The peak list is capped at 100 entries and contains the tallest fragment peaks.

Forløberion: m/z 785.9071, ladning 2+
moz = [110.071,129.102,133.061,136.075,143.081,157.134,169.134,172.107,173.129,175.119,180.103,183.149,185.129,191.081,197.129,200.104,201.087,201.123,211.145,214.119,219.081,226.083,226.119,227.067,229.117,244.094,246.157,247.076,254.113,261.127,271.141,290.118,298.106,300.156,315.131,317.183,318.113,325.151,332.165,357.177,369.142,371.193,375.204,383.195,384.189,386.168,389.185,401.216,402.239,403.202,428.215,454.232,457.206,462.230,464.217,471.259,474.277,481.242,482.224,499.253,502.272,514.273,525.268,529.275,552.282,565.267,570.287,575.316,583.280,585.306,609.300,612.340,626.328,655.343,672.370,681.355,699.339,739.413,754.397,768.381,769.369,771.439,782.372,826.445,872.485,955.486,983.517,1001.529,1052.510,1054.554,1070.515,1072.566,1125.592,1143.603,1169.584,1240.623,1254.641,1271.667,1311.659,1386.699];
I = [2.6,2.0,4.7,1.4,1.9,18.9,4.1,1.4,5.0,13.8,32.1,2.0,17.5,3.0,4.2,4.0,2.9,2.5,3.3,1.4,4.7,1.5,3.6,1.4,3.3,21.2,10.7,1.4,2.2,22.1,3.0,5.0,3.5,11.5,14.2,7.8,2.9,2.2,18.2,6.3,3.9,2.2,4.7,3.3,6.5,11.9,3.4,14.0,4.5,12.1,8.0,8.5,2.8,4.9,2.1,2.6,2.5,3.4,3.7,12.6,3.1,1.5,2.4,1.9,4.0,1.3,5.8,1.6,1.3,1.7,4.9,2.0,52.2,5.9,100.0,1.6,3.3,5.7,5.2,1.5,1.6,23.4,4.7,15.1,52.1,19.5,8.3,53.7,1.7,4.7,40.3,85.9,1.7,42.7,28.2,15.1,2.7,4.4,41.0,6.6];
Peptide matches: {"ALDQAAETVPLSEAR": "secure"}
Formula: C66H111N19O25; Calculated mass: 1569.7999 Da; Precursor mass error: -0.1 ppm; Share of listed intensity explained: 58%; Neutral mass: 1569.800 Da; Order not fixed by the main ion series: A1-L2, S12-E13
Annotated peaks: 175.12 -> y(1), 246.16 -> y(2), 462.23 -> y(4), 575.32 -> y(5), 672.37 -> y(6), 771.44 -> y(7), 872.49 -> y(8), 1001.53 -> y(9), 1072.57 -> y(10), 1143.60 -> y(11), 1271.67 -> y(12), 1386.70 -> y(13), 185.13 -> b(2), 300.16 -> b(3), 428.22 -> b(4), 499.25 -> b(5), 570.29 -> b(6), 699.34 -> b(7), 655.34 -> y(6)-17, 983.52 -> y(9)-18, 1054.55 -> y(10)-18, 1125.59 -> y(11)-18, 1254.64 -> y(12)-17, 481.24 -> b(5)-18, 482.22 -> b(5)-17, 552.28 -> b(6)-18, 782.37 -> b(8)-18, 157.13 -> a(2), 471.26 -> a(5), 143.08 -> internal AA, 169.13 -> internal VP-28, 172.11 -> internal QA-28, 173.13 -> internal TV-28, 183.15 -> internal PL-28, 197.13 -> internal VP, 200.10 -> internal QA, 201.09 -> internal AE, 201.12 -> internal TV, 211.15 -> internal PL, 229.12 -> internal LD, 244.09 -> internal DQ, 271.14 -> internal QAA, 315.13 -> internal DQA, 357.18 -> internal LDQ, 386.17 -> internal DQAA

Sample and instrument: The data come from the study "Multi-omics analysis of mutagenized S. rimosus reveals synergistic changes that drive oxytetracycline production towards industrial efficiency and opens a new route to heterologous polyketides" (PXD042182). The analysed material came from Streptomyces rimosus subsp. rimosus. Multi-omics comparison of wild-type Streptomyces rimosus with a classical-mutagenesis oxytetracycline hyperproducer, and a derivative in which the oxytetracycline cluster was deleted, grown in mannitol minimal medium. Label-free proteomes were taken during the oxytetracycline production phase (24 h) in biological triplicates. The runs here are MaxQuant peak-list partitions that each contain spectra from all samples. Recorded for this sample: material: cells. Protease used: trypsin. Acquired on Q Exactive HF. Fragment peaks have been charge-reduced to 1+ wherever their charge could be determined.